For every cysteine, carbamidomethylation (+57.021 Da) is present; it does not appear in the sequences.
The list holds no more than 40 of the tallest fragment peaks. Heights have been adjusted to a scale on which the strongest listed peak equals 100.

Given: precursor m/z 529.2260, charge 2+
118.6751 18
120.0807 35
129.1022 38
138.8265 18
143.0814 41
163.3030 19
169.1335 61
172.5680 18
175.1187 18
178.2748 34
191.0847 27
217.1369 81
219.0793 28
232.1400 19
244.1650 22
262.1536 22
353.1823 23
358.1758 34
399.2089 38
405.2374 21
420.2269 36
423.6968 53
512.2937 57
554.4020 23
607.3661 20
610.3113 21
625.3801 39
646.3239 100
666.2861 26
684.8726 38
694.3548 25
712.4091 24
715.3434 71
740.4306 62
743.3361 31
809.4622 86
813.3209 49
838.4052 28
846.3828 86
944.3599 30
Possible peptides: {"IMS(+79.97)PECLK": 0.99}
Intensity explained: 38%
Measured neutral mass: 1056.437 Da
Order not shown by the fragments: P4-E5, C6-K8
Fragment matches: 129.1022 is y1-H2O | 217.1369 is a2 | 358.1758 is y6-H3PO4++ | 420.2269 is y3 | 423.6968 is y7-H3PO4++ | 646.3239 is y5 | 715.3434 is y6-H3PO4 | 813.3209 is y6 | 846.3828 is y7-H3PO4 | 944.3599 is y7

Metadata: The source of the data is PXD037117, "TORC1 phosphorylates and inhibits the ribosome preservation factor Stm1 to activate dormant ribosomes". The study's record names Saccharomyces cerevisiae and Homo sapiens. Recorded for this sample: extract: phosphopeptides (Fe(III)-IMAC enrichment). The instrument in this experiment was Orbitrap Fusion Lumos.